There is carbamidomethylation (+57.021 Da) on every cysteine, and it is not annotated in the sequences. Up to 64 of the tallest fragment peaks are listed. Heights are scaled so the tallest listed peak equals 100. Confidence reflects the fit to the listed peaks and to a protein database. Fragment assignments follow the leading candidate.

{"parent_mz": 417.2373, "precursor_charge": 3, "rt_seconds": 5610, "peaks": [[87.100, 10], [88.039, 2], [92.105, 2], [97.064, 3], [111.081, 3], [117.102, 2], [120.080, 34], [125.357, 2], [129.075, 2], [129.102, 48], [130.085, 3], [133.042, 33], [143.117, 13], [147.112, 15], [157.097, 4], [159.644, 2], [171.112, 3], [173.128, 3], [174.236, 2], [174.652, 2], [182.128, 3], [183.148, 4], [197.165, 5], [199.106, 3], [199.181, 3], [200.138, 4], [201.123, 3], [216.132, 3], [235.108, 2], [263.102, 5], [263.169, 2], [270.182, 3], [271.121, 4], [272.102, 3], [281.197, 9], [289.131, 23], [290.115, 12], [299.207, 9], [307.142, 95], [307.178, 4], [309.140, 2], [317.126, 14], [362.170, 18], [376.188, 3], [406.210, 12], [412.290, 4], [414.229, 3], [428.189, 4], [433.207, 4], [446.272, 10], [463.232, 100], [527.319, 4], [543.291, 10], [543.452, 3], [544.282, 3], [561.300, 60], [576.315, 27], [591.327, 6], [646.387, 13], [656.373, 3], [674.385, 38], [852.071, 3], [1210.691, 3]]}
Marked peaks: y1 (147.112), y2 (307.142), y3 (406.210), y4 (463.232), y5 (576.315), b2 (200.138), b3 (299.207), b4 (446.272), b5 (561.300), b6 (674.385), y1-H2O (129.102), y1-NH3 (130.085), y2-H2O (289.131), y2-NH3 (290.115), b2-H2O (182.128), b3-H2O (281.197), b5-H2O (543.291), b6-H2O (656.373), a6 (646.387), internal-AV-CO (143.117), internal-GV (157.097), internal-AV (171.112), internal-FD-CO (235.108), internal-FD (263.102), internal-LGV (270.182), internal-GVC (317.126), internal-VFD (362.170), internal-FDL (376.188), internal-AVFD (433.207), immonium D (88.039), immonium F (120.080), immonium C(cam) (133.042)
Call: KAVFDLLGVCK (confidence 0.99)
Modifications: only the fixed ones
Formula: C57H96N14O15S
Theoretical neutral mass: 1248.6900 Da
Precursor mass error: +0.0 ppm
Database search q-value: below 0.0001
Protein's organism: Mytilus edulis
Observed mass: 1248.690 Da
Order not fixed by the main ion series: K1-A2

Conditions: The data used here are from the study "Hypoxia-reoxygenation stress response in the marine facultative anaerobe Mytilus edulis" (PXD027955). Organism(s): Mytilus edulis. Sample conditions: material: digestive gland mitochondria; extract: phosphoprotein enrichment; treatment: normoxic control. Proteolysis was carried out with trypsin. These spectra were measured on Q Exactive.